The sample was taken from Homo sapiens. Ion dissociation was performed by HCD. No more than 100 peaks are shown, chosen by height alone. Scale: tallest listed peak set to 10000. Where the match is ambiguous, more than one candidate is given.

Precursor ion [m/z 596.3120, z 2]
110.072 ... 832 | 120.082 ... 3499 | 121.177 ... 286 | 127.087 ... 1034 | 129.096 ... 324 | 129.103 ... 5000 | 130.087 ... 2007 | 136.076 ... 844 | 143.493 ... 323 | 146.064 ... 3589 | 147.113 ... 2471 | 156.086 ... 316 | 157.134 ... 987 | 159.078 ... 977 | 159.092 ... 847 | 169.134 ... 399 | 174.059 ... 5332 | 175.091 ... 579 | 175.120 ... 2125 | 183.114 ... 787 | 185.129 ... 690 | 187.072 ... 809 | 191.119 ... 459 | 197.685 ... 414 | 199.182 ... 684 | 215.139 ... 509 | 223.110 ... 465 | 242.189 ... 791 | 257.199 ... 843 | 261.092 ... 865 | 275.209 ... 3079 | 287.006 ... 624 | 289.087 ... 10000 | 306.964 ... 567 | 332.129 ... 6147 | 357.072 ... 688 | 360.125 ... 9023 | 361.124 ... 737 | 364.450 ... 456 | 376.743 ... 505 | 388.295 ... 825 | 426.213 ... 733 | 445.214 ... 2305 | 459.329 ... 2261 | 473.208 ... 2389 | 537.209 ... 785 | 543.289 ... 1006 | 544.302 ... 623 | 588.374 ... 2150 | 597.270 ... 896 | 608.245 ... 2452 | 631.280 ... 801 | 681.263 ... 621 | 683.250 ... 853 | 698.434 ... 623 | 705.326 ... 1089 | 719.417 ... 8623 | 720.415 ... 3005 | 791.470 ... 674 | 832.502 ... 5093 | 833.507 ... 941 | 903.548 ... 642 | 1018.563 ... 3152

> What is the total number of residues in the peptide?
A total of 10 residues.

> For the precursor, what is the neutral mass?
From (m/z − 1.00728) × 2 we get 1190.609 Da.

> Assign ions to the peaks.
- 147.113: y1
- 275.209: y2
- 388.295: y3
- 459.329: y4
- 588.374: y5
- 719.417: y6
- 832.502: y7
- 903.548: y8
- 1018.563: y9
- 174.059: b1
- 289.087: b2
- 360.125: b3
- 473.208: b4
- 129.103: y1-H2O
- 130.087: y1-NH3
- 257.199: y2-H2O
- 146.064: a1
- 261.092: a2
- 332.129: a3
- 445.214: a4
- 157.134: internal AI-CO
- 159.078: internal DA-CO
- 185.129: internal AI
- 187.072: internal DA
- 242.189: internal IK
- 720.415: y6+i
- 833.507: y7+i

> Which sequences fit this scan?
(+42.01)-MDAIMEAIKK
Confidence: 99%

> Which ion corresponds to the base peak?
m/z 289.087 is identified as b2, representing the first 2 residues (MD), charge 1+.

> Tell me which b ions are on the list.
b1, b2, b3 and b4.

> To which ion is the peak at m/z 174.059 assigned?
Peak m/z 174.059 -> b1: the first residue (M), charge 1+.

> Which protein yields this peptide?
Propionyl-CoA carboxylase alpha chain, mitochondrial (PCCA, P05165), residues 124 to 133.